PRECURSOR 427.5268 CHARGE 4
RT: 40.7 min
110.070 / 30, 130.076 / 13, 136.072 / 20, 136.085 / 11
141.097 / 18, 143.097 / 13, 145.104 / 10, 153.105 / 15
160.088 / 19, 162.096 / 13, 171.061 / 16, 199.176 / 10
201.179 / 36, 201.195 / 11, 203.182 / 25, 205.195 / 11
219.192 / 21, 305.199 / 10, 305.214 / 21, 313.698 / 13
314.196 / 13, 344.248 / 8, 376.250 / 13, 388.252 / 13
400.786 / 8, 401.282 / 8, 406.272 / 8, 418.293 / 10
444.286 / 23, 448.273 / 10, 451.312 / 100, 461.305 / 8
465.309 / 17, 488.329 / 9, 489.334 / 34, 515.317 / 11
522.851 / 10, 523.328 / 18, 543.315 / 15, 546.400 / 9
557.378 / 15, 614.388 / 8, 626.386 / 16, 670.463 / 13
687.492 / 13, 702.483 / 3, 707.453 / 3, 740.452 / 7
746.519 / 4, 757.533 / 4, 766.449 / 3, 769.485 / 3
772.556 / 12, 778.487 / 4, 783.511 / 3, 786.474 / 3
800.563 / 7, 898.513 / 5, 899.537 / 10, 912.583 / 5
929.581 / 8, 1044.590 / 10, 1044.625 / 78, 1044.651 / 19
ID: (+304.21)-RLLLEDLVK(+304.21)
Est. probability: 95%
Mods: an iTRAQ 8-plex tag on the N-terminus and an iTRAQ 8-plex tag on K9
Calculated mass: 1706.0916 Da
Precursor error: -7.9 ppm
Share of listed intensity explained: 33%
Bonds covered: 6 of 8
Protein match: Acetyl-CoA carboxylase 1 (Acaca, Q5SWU9)
Position in protein: 2220-2228
Species: Mus musculus
Precursor neutral mass: 1706.078 Da
Assigned peaks:
| m/z | ion |
|---|---|
| 305.214 | whole tag |
| 344.248 | b3^2+ |
| 400.786 | b4^2+ |
| 451.312 | y1 |
| 461.305 | b1 |
| 465.309 | b5^2+ |
| 546.400 | a2 |
| 557.378 | b2-17 |
| 670.463 | b3-17 |
| 687.492 | b3 |
| 778.487 | y4 |
| 800.563 | b4 |
| 912.583 | b5-17 |
| 1044.625 | b6 |

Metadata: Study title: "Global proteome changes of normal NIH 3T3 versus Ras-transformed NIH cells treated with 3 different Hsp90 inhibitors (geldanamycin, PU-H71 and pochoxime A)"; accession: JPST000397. Sampled organism(s): Mus musculus. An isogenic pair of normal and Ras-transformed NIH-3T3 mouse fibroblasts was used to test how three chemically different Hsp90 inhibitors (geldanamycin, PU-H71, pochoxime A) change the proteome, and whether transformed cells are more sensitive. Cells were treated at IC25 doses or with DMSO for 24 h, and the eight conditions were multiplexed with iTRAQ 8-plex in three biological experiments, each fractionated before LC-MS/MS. The sample: material: cultured fibroblast cells; time: 24 h treatment; medium: DMEM with 10% fetal bovine serum; mixed in run: normal NIH-3T3 and Ras-transformed NIH-3T3 cells treated with vehicle (DMSO), geldanamycin, PU-H71 or pochoxime A. Enzymatic digestion was performed using trypsin. Mass spectrometer used: TripleTOF 5600.